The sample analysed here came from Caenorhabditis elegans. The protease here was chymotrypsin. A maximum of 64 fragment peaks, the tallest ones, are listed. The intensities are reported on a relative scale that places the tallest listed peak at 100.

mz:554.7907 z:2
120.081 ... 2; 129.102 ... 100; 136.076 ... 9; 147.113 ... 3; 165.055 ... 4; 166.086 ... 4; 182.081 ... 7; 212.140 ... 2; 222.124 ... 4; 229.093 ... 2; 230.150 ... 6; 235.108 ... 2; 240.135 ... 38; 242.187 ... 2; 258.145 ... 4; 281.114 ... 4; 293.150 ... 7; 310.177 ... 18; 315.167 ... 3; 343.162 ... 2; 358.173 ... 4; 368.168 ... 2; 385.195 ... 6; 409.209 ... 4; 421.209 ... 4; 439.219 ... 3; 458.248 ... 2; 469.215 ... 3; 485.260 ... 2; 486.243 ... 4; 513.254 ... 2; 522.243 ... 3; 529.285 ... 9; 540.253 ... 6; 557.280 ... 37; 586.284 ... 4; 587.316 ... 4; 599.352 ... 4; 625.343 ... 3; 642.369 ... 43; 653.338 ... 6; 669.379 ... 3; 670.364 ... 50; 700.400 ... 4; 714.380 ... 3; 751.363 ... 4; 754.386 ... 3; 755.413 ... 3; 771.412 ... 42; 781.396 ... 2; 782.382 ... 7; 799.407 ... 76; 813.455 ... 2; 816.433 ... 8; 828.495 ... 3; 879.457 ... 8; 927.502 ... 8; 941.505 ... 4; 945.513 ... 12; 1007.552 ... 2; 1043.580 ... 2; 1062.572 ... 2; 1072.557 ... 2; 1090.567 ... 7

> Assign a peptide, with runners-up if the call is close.
NNRTAIEKY (prob. 99%)

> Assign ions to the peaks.
136.076 imm. Y
182.081 y1
229.093 b2
230.150 int EK-CO
240.135 int EK-H2O
258.145 int EK
293.150 y2-NH3
310.177 y2
368.168 b3-NH3
385.195 b3
421.209 y3-H2O
439.219 y3
458.248 a4
469.215 b4-NH3
486.243 b4
529.285 a5
540.253 b5-NH3
557.280 b5
642.369 a6
653.338 b6-NH3
670.364 b6
771.412 a7
781.396 b7-H2O
782.382 b7-NH3
799.407 b7
927.502 b8

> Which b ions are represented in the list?
b2, b3, b4, b5, b6, b7 and b8.

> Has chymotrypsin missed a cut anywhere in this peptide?
Missed sites: 0.

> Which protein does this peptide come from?
Delta(12) fatty acid desaturase fat-2 (fat-2, G5EGA5), residues 154 to 162.

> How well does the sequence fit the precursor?
The calculated value is m/z 554.7909, and the resulting error is -0.4 ppm.